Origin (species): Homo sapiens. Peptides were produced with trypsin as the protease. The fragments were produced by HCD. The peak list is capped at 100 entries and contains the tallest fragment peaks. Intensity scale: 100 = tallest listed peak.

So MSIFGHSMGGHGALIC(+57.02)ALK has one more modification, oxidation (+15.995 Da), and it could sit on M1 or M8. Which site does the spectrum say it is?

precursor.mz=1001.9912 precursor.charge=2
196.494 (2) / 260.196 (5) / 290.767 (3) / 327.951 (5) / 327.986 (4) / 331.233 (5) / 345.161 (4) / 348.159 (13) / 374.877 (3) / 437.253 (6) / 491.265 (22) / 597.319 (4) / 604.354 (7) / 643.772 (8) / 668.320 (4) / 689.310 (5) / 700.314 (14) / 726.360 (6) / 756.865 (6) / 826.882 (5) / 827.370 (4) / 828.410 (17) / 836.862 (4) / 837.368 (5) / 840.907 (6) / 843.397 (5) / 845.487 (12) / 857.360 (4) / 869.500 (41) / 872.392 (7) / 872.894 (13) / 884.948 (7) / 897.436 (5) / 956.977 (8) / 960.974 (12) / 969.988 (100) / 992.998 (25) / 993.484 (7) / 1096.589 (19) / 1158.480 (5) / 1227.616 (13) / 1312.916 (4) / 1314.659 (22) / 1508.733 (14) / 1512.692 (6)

Site = M1; peptide = M(+15.99)SIFGHSMGGHGALIC(+57.02)ALK. Looking at y16^2 at 828.410, y13 at 1314.659 and y15 at 1508.733, the match is with M1, not with M8.

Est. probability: 0.99
Fragment matches:
m/z 260.196: y2
m/z 331.233: y3
m/z 491.265: y4
m/z 604.354: y5
m/z 845.487: y8
m/z 1096.589: y11
m/z 1227.616: y12
m/z 1314.659: y13
m/z 726.360: y14^2
m/z 1508.733: y15
m/z 828.410: y16^2
m/z 884.948: y17^2
m/z 348.159: b3
m/z 689.310: b6
m/z 1158.480: b11
m/z 643.772: b13^2
m/z 700.314: b14^2
m/z 1512.692: b15
m/z 756.865: b15^2
m/z 836.862: b16^2
m/z 872.392: b17^2
m/z 969.988: precursor-64^2
m/z 992.998: precursor-18^2
m/z 993.484: precursor-17^2
m/z 345.161: IC(+57.02)A internal
m/z 837.368: b16^2 isotope
m/z 872.894: b17^2 isotope